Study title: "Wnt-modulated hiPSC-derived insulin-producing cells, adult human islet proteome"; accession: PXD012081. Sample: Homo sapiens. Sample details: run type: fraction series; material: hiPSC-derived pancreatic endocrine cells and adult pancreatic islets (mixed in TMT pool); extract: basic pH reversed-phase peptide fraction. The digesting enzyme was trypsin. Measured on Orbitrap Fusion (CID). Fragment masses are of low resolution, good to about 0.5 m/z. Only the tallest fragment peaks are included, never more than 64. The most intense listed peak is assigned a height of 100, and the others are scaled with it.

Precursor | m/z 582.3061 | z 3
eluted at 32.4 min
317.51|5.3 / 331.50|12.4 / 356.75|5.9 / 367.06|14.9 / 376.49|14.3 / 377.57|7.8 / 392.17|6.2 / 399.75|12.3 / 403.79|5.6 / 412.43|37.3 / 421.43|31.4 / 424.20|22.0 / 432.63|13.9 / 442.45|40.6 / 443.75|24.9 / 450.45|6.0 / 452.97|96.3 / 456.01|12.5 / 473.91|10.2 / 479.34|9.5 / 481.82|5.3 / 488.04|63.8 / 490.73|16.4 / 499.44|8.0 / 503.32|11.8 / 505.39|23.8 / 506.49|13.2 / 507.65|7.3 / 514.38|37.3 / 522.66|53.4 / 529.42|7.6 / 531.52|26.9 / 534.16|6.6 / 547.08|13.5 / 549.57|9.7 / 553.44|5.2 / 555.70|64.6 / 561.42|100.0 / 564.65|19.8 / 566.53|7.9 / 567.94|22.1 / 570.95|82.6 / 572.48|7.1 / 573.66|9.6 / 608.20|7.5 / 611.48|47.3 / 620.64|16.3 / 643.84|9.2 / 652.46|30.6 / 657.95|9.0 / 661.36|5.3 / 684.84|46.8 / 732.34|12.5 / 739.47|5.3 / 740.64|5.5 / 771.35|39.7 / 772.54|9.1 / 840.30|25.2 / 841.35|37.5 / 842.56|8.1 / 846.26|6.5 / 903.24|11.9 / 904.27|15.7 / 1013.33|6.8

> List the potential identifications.
[+229.1629]-M[+15.9949]HFANQSIEPLGR
Match probability: 0.99

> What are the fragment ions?
  331.50 b3²⁺
  367.06 b4²⁺
  442.45 y4
  450.45 y8²⁺
  488.04 b6²⁺
  514.38 b2
  531.52 b7²⁺
  553.44 y5-H2O
  652.46 b9²⁺
  661.36 b3
  684.84 y12²⁺
  732.34 b4
  771.35 y7
  772.54 y7 isotope

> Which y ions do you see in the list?
y4, y7, y8 and y12.